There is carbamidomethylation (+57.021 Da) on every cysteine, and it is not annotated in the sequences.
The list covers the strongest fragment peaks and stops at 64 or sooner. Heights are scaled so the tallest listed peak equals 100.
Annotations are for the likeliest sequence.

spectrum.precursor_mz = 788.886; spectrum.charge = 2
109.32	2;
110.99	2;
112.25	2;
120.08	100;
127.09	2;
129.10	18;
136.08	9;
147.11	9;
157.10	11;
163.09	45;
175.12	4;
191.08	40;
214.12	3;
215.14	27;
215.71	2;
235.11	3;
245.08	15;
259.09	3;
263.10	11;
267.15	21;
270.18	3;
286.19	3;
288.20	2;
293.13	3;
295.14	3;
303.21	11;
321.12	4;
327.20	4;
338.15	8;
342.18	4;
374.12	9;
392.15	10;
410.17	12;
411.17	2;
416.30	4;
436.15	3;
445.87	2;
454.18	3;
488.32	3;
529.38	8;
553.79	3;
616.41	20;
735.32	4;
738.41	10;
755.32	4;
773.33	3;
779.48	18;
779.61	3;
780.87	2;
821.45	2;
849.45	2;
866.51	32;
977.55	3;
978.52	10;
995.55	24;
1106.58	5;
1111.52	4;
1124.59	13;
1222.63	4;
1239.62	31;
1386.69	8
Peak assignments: 147.11 is y(1)+, 303.21 is y(2)+, 416.30 is y(3)+, 529.38 is y(4)+, 616.41 is y(5)+, 779.48 is y(6)+, 866.51 is y(7)+, 995.55 is y(8)+, 1124.59 is y(9)+, 1239.62 is y(10)+, 1386.69 is y(11)+, 191.08 is b(1)+, 338.15 is b(2)+, 129.10 is y(1)-H2O+, 286.19 is y(2)-NH3+, 977.55 is y(8)-H2O+, 978.52 is y(8)-NH3+, 1106.58 is y(9)-H2O+, 553.79 is y(9)-H2O++, 163.09 is a(1)+, 235.11 is int FD-CO, 245.08 is int DE, 259.09 is int EE, 263.10 is int FD, 374.12 is int DEE, 392.15 is int FDE, 120.08 is imm F, 136.08 is imm Y
Possible sequences:
1) [Carbamyl]-FFDEESYSLLRK, 99%
Chemical formula: C72H105N17O23
Explained intensity: 74%
Cleavages seen: 11 of 11
Source protein: Translocon-associated protein subunit delta (SSR4, P51571)
Protein's organism: Homo sapiens
Residues the ladder does not order: none

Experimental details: The biological material was derived from Homo sapiens. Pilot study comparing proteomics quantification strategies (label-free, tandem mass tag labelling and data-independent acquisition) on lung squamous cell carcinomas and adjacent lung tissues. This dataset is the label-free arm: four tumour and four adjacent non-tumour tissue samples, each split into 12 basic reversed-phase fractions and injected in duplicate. Sample details: material: lung tissue; clinical group: lung squamous cell carcinoma tumor; method: label-free LC-MS/MS, Q Exactive, basic reversed-phase fractionation; fraction: bRPLC fraction 03. Proteins were proteolysed with trypsin. Frag. method: HCD.